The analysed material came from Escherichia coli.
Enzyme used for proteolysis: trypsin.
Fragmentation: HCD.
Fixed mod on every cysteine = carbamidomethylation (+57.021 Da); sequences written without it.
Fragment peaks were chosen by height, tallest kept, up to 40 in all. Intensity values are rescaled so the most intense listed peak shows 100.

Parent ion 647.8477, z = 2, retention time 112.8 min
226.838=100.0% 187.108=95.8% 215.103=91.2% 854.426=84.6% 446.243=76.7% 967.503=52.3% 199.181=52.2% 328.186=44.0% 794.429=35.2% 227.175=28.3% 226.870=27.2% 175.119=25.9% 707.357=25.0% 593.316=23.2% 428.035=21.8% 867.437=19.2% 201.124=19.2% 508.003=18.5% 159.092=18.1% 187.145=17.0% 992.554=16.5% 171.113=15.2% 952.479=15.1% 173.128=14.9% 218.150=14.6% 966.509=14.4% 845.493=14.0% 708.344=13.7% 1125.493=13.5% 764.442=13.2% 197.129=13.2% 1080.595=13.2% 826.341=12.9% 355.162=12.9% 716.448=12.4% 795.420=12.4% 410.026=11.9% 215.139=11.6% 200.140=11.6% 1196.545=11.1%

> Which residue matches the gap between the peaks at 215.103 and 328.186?
The gap is 113.083, which matches leucine or isoleucine (L/I), residue mass 113.084.

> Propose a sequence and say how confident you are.
DVLIFNFPMAK - very strong

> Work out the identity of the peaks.
a2 (187.108), b2 (215.103), y7 (854.426), y4 (446.243), y8 (967.503), int. LI-CO (199.181), b3 (328.186), int. LI (227.175), y6 (707.357), y5 (593.316), y2-NH3 (201.124), y2 (218.150), y9 (1080.595), y2-H2O (200.140)